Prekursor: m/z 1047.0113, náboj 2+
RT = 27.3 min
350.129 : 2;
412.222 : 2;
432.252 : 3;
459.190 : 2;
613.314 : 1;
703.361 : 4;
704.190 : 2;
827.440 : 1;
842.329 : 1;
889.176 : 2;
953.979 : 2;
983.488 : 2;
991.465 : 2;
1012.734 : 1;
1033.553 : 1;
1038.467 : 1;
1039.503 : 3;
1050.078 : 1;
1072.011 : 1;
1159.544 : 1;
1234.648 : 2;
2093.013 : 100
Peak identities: y4 432.252, y6 +RD 703.361, y17^2+ 953.979, b3 +ADY 350.129, p 2093.013
Potential peptides:
1. ADYLVAVADNDDKRDPTSK (prob. 60%)
2. other (prob. 40%)

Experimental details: Species sampled: Caulobacter vibrioides NA1000. Sample conditions: strain: NA1000; material: whole cells. enzyme=trypsin. Spectra from timsTOF Pro.